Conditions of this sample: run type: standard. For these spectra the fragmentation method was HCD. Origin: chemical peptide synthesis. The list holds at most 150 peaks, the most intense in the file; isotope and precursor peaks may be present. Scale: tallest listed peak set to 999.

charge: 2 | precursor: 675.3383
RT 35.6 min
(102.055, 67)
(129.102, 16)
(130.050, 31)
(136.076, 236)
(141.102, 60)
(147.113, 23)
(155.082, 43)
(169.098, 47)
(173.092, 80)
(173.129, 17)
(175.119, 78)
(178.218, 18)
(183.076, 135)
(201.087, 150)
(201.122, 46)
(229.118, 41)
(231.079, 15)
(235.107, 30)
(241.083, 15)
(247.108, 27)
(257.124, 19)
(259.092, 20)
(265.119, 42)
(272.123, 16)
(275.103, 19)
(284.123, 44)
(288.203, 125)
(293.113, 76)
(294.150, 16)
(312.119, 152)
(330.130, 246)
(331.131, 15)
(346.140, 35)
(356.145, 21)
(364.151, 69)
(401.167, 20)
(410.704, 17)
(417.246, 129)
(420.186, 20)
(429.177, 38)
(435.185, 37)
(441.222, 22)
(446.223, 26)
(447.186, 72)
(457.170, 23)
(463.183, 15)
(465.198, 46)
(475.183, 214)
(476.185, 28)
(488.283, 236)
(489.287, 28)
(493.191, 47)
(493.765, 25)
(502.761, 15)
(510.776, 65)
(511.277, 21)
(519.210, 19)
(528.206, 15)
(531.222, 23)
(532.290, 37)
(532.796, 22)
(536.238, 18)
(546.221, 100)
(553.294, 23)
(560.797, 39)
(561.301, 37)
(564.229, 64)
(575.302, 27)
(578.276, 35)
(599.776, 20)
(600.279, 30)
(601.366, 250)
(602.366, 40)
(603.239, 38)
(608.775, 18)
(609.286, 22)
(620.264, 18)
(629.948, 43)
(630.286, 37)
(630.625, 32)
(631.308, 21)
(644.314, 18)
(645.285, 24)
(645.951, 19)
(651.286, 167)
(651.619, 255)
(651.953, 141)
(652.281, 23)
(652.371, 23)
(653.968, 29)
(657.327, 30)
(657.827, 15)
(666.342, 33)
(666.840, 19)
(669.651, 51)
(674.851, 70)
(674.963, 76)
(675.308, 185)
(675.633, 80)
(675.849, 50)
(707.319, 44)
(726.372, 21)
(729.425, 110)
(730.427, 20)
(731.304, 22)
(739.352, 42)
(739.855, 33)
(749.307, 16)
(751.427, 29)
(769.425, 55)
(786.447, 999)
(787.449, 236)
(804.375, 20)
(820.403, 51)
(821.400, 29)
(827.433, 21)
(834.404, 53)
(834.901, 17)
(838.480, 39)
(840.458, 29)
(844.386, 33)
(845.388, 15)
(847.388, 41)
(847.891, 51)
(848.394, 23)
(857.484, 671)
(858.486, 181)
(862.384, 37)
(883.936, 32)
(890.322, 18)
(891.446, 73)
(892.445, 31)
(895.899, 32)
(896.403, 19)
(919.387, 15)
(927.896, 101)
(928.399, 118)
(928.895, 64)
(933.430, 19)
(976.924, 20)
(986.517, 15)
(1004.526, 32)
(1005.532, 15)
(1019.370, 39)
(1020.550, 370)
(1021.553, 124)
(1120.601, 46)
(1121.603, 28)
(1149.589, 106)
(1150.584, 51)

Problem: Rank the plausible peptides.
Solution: EAEYAGQLAELR 99%

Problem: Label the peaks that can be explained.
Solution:
m/z 786.447: y7
m/z 857.484: y8
m/z 1020.550: y9
m/z 601.366: y5
m/z 330.130: b3
m/z 136.076: imm Y
m/z 488.283: y4
m/z 787.449: y7 M+1
m/z 475.183: b4-H2O
m/z 858.486: y8 M+1
m/z 312.119: b3-H2O
m/z 201.087: b2
m/z 183.076: b2-H2O
m/z 417.246: y3
m/z 288.203: y2
m/z 1021.553: y9 M+1
m/z 729.425: y6
m/z 1149.589: y10
m/z 546.221: b5-H2O
m/z 173.092: a2
m/z 175.119: y1
m/z 293.113: internal EY
m/z 364.151: internal AEY
m/z 102.055: a1
m/z 510.776: y9^2+
m/z 564.229: b5
m/z 769.425: y7-NH3
m/z 1150.584: y10 M+1
m/z 493.191: b4
m/z 465.198: a4
m/z 265.119: internal EY-CO
m/z 602.366: y5 M+1
m/z 603.239: b6-H2O
m/z 435.185: internal AEYA
m/z 346.140: internal AEY-H2O
m/z 844.386: b8-H2O
m/z 235.107: internal YA
m/z 840.458: y8-NH3
m/z 489.287: y4 M+1
m/z 476.185: b4-H2O M+1
m/z 575.302: y10^2+
m/z 731.304: b7-H2O
m/z 511.277: y9^2+ M+1
m/z 420.186: internal YAGQ
m/z 730.427: y6 M+1
m/z 257.124: internal AGQ
m/z 933.430: b9
m/z 275.103: internal EY-H2O
m/z 536.238: a5
m/z 749.307: b7
m/z 331.131: b3 M+1
m/z 845.388: b8-H2O M+1

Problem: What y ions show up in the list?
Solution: y1, y2, y3, y4, y5, y6, y7, y8, y9 and y10.

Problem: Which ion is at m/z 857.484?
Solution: Ion y8 is the peak at m/z 857.484: the last 8 residues (AGQLAELR), charge 1+.

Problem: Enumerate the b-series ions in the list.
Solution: b2, b3, b4, b5, b7 and b9.

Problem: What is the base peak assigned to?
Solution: For m/z 786.447, the assignment is y7: the last 7 residues (GQLAELR), charge 1+.